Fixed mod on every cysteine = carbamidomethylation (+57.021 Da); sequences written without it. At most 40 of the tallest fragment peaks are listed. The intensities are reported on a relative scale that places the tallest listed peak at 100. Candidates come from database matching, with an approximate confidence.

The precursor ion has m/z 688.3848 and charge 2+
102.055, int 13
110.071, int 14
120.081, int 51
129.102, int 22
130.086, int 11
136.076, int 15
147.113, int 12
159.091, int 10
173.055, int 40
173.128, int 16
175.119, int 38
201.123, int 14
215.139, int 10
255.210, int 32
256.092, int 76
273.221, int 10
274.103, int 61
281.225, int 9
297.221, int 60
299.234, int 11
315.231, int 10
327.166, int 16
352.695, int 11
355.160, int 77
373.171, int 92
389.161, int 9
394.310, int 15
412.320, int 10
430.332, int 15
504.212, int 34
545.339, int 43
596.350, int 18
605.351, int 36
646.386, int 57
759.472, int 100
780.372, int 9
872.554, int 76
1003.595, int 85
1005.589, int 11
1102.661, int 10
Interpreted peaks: 102.06 (Imm-E); 173.06 (b1); 173.13 (internal-TV-CO); 175.12 (y1); 201.12 (internal-TV); 215.14 (internal-IT); 256.09 (b2-H2O); 274.10 (b2); 355.16 (b3-H2O); 373.17 (b3); 504.21 (b4); 545.34 (y5); 646.39 (y6); 759.47 (y7); 872.55 (y8); 1003.60 (y9); 1102.66 (y10)
Call: [Carbamyl]-ETVMIITGTLVR (99%)
Molecular formula: C59H106N16O19S
Measured neutral mass: 1374.755 Da

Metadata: This sample is of Homo sapiens origin. The sample: material: liver tissue; method: LC-MS/MS, Q Exactive HF. Peptides were produced with trypsin as the protease. Fragmentation technique: HCD.